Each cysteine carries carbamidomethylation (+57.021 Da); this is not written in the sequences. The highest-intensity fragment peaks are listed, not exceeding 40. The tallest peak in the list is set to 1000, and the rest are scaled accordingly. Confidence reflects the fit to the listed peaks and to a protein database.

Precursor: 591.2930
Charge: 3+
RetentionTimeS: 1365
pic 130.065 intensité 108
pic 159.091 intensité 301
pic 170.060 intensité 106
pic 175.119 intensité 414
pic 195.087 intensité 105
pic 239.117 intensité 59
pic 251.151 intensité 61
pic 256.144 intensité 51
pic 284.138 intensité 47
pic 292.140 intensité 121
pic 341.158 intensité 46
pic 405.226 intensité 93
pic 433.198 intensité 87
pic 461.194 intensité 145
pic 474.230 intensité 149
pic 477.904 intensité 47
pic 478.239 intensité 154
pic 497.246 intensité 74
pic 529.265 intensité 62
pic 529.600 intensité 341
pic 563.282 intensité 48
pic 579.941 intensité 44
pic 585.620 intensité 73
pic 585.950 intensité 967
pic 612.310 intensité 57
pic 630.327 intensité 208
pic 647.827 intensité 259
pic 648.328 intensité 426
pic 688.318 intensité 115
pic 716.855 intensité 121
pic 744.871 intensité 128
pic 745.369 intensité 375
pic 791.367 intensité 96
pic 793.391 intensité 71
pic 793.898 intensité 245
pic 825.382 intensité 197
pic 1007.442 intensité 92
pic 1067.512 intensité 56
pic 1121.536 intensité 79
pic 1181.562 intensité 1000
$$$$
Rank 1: WPGHLGGPQPDRPSDR
Confidence: very strong, 99%
Mods: none; Elemental formula: C77H114N26O23; Protein: D-isomer specific 2-hydroxyacid dehydrogenase NAD-binding domain-containing protein (SMACR_09303, A0A8S8ZUD4); Species: Sordaria macrospora
Annotation: 175.119: y1, 474.230: y4, 630.327: y5, 745.369: y6, 1067.512: y9, 1181.562: y11, 647.827: y12²⁺, 477.904: y13³⁺, 744.871: y14²⁺, 793.391: y15²⁺, 529.265: y15³⁺, 284.138: b2, 341.158: b3, 648.328: b6, 612.310: y5-H2O, 825.382: y7-NH3, 256.144: a2, 585.620: precursor-NH3³⁺, 195.087: GH internal, 251.151: HL internal, 292.140: PGH internal, 405.226: PGHL internal, 497.246: QPDR internal, 159.091: immonium W

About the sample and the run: The sample comes from Sordaria macrospora. Sample details: strain: R19027 (wild type); genotype: wild type; genome: PRJNA391581; material: mycelium; time: 7 days; medium: BMM liquid medium; method: trypsin digestion, pH 8. The proteins underwent trypsin digestion.